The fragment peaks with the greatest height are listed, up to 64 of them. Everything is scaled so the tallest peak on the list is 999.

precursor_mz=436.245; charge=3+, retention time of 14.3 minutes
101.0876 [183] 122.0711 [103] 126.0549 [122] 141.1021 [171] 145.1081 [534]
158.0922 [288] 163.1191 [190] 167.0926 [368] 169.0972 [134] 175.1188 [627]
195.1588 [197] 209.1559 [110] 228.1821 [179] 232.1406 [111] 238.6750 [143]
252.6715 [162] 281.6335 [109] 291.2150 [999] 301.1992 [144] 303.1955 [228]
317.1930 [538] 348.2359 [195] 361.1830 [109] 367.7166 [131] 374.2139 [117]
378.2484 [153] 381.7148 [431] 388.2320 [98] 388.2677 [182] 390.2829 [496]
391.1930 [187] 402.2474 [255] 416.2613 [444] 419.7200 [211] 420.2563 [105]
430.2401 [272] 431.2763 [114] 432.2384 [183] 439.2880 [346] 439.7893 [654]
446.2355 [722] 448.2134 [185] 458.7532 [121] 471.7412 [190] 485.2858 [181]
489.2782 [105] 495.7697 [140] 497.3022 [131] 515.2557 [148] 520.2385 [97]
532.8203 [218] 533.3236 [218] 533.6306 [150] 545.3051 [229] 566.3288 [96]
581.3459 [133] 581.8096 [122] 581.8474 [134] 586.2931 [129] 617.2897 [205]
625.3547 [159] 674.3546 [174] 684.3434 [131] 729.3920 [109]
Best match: [+144.1021]-K[+144.1021]SEEEVAAR, probability 99%
Chemical formula: C49[13C]6H95N15[15N]2O19; Calculated mass: 1305.7132 Da; Explained intensity: 31%; Bond coverage: 6 of 8; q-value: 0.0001; Source protein: Lactotransferrin (LTF, P02788); Residues: 352-360; Observed mass: 1305.713 Da; Residues the ladder does not order: none
Explained peaks:
cleaved tag 145.1081
y1-NH3 158.0922
y1 175.1188
b1 2+ 209.1559
b2 2+ 252.6715
y3 317.1930
b4 2+ 381.7148
y4 416.2613
precursor-H2O 3+ 430.2401
b5 2+ 446.2355
b6 2+ 495.7697
y5 545.3051

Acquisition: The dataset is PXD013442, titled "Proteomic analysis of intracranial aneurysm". Sample organism: Homo sapiens. Sample conditions: material: brain vessel tissue; groups in itraq mix: control and three intracranial aneurysm subgroups (pooled). Protease for the digest: trypsin. Instrument: LTQ Orbitrap, HCD.